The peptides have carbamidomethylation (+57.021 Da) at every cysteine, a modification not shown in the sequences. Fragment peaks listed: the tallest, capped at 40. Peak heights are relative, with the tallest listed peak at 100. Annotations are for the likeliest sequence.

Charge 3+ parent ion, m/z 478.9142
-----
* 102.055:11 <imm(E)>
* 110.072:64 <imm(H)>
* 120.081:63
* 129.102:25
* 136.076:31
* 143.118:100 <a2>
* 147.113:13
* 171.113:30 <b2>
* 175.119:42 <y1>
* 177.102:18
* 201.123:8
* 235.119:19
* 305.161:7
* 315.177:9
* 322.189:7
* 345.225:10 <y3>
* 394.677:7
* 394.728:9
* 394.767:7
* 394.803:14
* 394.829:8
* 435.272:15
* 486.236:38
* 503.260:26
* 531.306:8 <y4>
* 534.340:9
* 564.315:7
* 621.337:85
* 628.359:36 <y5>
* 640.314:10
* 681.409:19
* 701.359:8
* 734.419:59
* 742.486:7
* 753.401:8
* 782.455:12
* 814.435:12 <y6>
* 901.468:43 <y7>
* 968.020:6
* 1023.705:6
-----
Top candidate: AVEPHSWPWAVR
Confidence: 0.99
Modifications: none
Elemental formula: C68H95N19O16
Calculated monoisotopic mass: 1433.7204 Da
Intensity explained: 39%
Observed mass: 1433.721 Da
Order not shown by the fragments: A1-V2, E3-H5, A10-V11

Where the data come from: The biological source of the sample is Schistosoma mansoni. Conditions of this sample: material: esophageal fragment; time: adult, 45 days after mouse infection. Cleavage enzyme: trypsin.